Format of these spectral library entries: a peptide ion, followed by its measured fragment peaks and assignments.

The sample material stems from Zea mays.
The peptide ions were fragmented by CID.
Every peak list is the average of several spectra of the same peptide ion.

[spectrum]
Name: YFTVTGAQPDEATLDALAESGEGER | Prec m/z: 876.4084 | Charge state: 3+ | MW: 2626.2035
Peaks
[229.116,14] (int LD)
[311.132,7] (b2)
[328.179,16]
[357.180,11]
[361.176,4] (y3)
[374.241,10]
[387.203,7]
[412.181,10] (b3)
[503.234,6]
[547.239,24] (y5)
[584.290,5] (a5)
[599.234,5]
[612.292,11] (b5)
[616.324,7]
[634.271,33] (y6)
[641.294,9]
[661.326,4]
[691.309,8]
[722.341,10] (b7-H2O)
[724.307,9]
[727.345,12]
[739.345,8] (y22³⁺)
[740.354,31] (b7)
[742.313,30]
[745.304,5] (y7-H2O)
[757.376,5]
[762.883,8]
[763.308,62] (y7)
[805.375,13]
[813.356,14]
[834.346,100] (y8)
[840.885,11]
[841.425,5]
[850.399,9] (b8-H2O)
[851.394,12] (b8-NH3)
[867.958,6]
[868.406,40] (b8)
[870.375,13] (p-H2O³⁺)
[880.392,11] (y17²⁺)
[880.888,13] (y17²⁺ 13C)
[910.451,10]
[916.456,9]
[947.434,30] (y9)
[977.422,10]
[1008.455,8] (y20²⁺)
[1018.461,17] (y10)
[1019.481,7] (y10 13C)
[1079.469,8]
[1133.488,21] (y11)
[1137.498,11]
[1265.605,7]
[1324.541,8]
[1423.595,7]
Match confidence: confident

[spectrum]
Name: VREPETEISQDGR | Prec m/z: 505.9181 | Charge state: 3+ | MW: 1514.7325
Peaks
[330.131,7] (y3-NH3)
[347.162,13] (y3)
[385.223,5]
[458.208,4]
[475.220,10] (y4)
[482.259,7] (b4)
[498.252,4]
[545.226,7] (y5-NH3)
[562.155,4]
[562.249,100] (y5)
[565.247,4]
[566.271,6]
[611.306,17] (b5)
[613.265,12]
[668.325,12]
[675.333,32] (y6)
[694.345,23] (b6-H2O)
[695.339,5] (b6-H2O 13C)
[710.319,19]
[712.353,28] (b6)
[786.366,12] (y7-H2O)
[804.380,11] (y7)
[813.398,12] (a7)
[814.419,4]
[823.387,3] (b7-H2O)
[841.392,64] (b7)
[844.398,7]
[905.417,4] (y8)
[954.473,9] (b8)
[1041.525,4]
Match confidence: confident

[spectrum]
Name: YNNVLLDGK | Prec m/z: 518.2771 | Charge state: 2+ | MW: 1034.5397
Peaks
[214.118,4] (int NV)
[229.092,8] (int NN)
[233.089,14]
[261.081,16] (b2-NH3)
[278.107,26] (b2)
[319.156,16] (y3)
[327.194,8] (int NVL)
[392.152,14] (b3)
[429.169,17]
[432.238,40] (y4)
[440.277,5] (int NVLL)
[491.217,10] (b4)
[501.740,9]
[522.216,9]
[527.312,6] (y5-H2O)
[528.323,5]
[542.254,6]
[545.321,100] (y5)
[555.304,10]
[575.343,4]
[590.340,22]
[644.386,35] (y6)
[654.374,8]
[724.373,7]
[741.399,11] (y7-NH3)
[758.429,89] (y7)
[838.435,27]
[855.438,24] (y8-NH3)
[872.468,58] (y8)
[883.438,20]
[890.408,4]
Match confidence: confident

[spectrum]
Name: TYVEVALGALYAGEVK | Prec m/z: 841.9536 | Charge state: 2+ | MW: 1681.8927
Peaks
[237.119,15] (a2)
[265.111,19] (b2)
[328.179,6] (int VEV)
[364.181,20] (b3)
[383.261,2]
[392.178,7] (int YVE)
[399.216,8] (int VEVA)
[429.221,3]
[432.237,14] (y4)
[435.219,4]
[463.246,4]
[465.229,5] (a4)
[475.214,6] (b4-H2O)
[482.252,2]
[491.242,5] (int YVEV)
[493.221,50] (b4)
[503.274,17] (y5)
[513.303,4]
[534.284,4]
[541.291,3]
[546.304,3] (y11²⁺)
[564.259,16]
[564.291,6] (a5)
[565.302,4] (a5 13C)
[574.280,7] (b5-H2O)
[592.283,15] (b5)
[618.298,5]
[633.310,3]
[635.331,2] (a6)
[645.315,14] (b6-H2O)
[662.306,3]
[663.326,30] (b6)
[666.333,24] (y6)
[677.344,5]
[704.359,4]
[779.421,19] (y7)
[782.427,3] (y15-H2O²⁺)
[815.417,6] (b8-H2O)
[850.454,19] (y8)
[886.440,2] (b9-H2O)
[904.463,8] (b9)
[907.477,100] (y9)
[1017.551,2] (b10)
[1020.556,40] (y10)
[1091.592,52] (y11)
[1190.664,22] (y12)
[1319.715,12] (y13)
Match confidence: confident

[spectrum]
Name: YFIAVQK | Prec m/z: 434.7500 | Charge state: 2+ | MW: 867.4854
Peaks
[222.097,13]
[229.138,7]
[233.165,7] (int FI-CO)
[235.109,7]
[245.114,12]
[253.643,20]
[258.152,7]
[260.189,8]
[261.152,21] (int FI)
[275.166,18] (y2)
[283.138,43] (a2)
[285.179,8]
[299.163,9] (int AVQ)
[311.134,27] (b2)
[325.654,11]
[327.199,7]
[331.217,11]
[340.656,10]
[353.161,7]
[360.669,7]
[361.179,7]
[369.653,7]
[374.232,19] (y3)
[379.184,9]
[390.139,9]
[396.652,8]
[397.213,11]
[412.250,11] (int IAVQ)
[416.701,21]
[422.190,8]
[427.151,7]
[428.248,23] (y4-NH3)
[431.194,7]
[439.701,9]
[445.267,74] (y4)
[447.263,8]
[462.193,7]
[471.766,7]
[480.213,6]
[482.279,8]
[489.265,7]
[509.216,7]
[510.185,7]
[534.274,12]
[540.341,10]
[541.329,7] (y5-NH3)
[552.244,7]
[556.690,9]
[558.351,100] (y5)
[566.276,7]
[615.276,8]
[626.310,9]
[643.242,10]
[652.304,7]
[654.294,7]
[657.431,7]
[687.312,8]
[688.384,9] (y6-NH3)
[704.324,30]
[705.419,84] (y6)
[751.398,10]
[755.475,8]
[756.317,8]
[769.366,9]
Match confidence: confident